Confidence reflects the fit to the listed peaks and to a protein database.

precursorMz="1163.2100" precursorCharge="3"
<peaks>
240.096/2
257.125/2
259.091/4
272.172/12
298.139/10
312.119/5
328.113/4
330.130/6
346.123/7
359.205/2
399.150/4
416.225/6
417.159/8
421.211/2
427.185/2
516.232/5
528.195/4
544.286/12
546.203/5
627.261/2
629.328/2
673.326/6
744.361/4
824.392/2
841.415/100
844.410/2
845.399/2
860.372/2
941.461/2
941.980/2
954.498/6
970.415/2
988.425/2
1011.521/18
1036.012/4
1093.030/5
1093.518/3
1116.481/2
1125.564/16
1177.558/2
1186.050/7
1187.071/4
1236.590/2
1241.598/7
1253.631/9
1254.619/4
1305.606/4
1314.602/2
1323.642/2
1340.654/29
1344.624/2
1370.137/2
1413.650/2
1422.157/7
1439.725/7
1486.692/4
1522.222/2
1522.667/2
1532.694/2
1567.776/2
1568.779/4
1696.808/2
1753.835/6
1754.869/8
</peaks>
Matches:
1. VSEEAESQQQWDTSKGEQVSQNGLPAEQGSPR via the M+1 peak | 85%
PTMs: none
Calculated mass: 3485.5931 Da
Share of listed intensity explained: 83%
Source protein: Spectrin beta chain, non-erythrocytic 1 (SPTBN1, Q01082)
Location: 2109-2140
Organism: Homo sapiens
Measured neutral mass: 3486.608 Da (M+1 peak)
Stretches of unproven order: V1-A5, E6-Q8, D12-S14, P31-R32
Identified fragments: 257.125 is int QQ; 259.091 is int EE; 272.172 is y2+; 298.139 is b3-H2O+; 312.119 is int EEA-H2O; 328.113 is int SEE-H2O; 330.130 is int EEA; 346.123 is int SEE; 359.205 is y3+; 416.225 is y4+; 417.159 is int SEEA; 421.211 is y8++; 427.185 is b4-H2O+; 516.232 is b5+; 544.286 is y5+; 627.261 is b6-H2O+; 673.326 is y6+; 744.361 is y7+; 824.392 is y8-NH3+; 841.415 is y8+; 860.372 is b8+; 941.461 is y18++; 954.498 is y9+; 970.415 is b9-H2O+; 988.425 is b9+; 1011.521 is y10+; 1093.030 is y21++; 1116.481 is b10+; 1125.564 is y11+; 1177.558 is y22-NH3++; 1186.050 is y22++; 1236.590 is y12-NH3+; 1241.598 is y23-NH3++; 1253.631 is y12+; 1305.606 is y24-NH3++; 1314.602 is b24-H2O++; 1323.642 is y13-NH3+; 1340.654 is y13+; 1439.725 is y14+; 1567.776 is y15+; 1568.779 is y15+ isotope; 1696.808 is y16+; 1753.835 is y17+

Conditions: Sample origin: Homo sapiens. Conditions of this sample: material: lung tissue; clinical group: adjacent non-tumor lung; method: label-free LC-MS/MS, Q Exactive, basic reversed-phase fractionation; fraction: bRPLC fraction 03. Enzyme: trypsin. Tandem mass spectra were obtained by HCD.